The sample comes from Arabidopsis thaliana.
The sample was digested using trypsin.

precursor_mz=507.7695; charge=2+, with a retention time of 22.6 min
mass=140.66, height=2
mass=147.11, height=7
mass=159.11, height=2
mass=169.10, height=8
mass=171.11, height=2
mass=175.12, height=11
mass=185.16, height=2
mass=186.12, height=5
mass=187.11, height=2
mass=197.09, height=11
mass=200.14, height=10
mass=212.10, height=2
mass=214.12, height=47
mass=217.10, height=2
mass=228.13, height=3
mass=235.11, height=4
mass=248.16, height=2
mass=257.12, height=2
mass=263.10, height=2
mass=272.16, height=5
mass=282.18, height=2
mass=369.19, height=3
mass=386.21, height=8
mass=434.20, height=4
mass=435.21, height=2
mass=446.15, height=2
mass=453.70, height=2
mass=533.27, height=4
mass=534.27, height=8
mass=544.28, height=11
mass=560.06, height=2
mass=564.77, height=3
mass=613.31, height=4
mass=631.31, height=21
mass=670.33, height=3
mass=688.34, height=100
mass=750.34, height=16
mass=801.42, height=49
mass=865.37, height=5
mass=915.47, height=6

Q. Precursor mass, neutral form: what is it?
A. That works out to 1013.524 Da: (m/z − 1.00728) × 2.

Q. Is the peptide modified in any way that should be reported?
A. No, there is none to report.

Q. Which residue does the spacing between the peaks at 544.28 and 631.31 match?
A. Measured gap 87.03 versus residue mass 87.03: a match to serine (S).

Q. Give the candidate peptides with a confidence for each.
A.
* VNIGSGTPNR [99%]

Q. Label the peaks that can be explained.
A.
175.12 y1
386.21 y3
544.28 y5
631.31 y6
688.34 y7
801.42 y8
915.47 y9
214.12 b2
369.19 y3-NH3
613.31 y6-H2O
670.33 y7-H2O
197.09 b2-NH3
186.12 a2
171.11 IG internal
200.14 NI-CO internal
212.10 PN internal
228.13 NI internal

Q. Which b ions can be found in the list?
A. b2.

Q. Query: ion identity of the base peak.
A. Peak at m/z 688.34, assigned y7: the last 7 residues (GSGTPNR), charge 1+.

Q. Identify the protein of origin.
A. (thale cress) hypothetical protein (AT9943_LOCUS9299, A0A7G2EFV0), residues 202 to 211 (shared; other genes: 1).